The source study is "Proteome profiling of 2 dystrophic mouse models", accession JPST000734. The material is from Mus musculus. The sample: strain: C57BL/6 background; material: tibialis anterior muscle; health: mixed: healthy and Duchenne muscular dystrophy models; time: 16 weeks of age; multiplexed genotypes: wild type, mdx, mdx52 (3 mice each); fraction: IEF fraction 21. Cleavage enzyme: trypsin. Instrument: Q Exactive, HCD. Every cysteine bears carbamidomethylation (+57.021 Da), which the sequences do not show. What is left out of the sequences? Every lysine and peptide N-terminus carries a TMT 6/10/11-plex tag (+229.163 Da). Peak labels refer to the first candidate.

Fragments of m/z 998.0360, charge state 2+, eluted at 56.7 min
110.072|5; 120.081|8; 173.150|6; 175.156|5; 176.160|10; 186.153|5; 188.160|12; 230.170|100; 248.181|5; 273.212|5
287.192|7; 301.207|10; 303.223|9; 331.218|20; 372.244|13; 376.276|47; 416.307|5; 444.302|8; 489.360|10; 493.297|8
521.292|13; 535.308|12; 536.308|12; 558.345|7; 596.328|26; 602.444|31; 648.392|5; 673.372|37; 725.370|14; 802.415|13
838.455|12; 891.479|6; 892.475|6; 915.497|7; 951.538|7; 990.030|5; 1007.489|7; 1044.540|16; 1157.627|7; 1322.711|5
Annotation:
376.276: y1
596.328: y3
725.370: y4
838.455: y5
951.538: y6
1322.711: y9
331.218: b1
444.302: b2
558.345: b3
673.372: b4
802.415: b5
915.497: b6
1044.540: b7
1157.627: b8
521.292: y2-H2O
303.223: a1
416.307: a2
230.170: tag ion
Hits:
1. TLNDELEIIEGM[+31.9898]K (0.85)
Error: -3.7 ppm
Explained intensity: 65%
Backbone bonds with an ion: 11 of 12
Source protein: 60 kDa heat shock protein, mitochondrial (Hspd1, P63038)
Protein positions: 206-218
Protein's organism: Mus musculus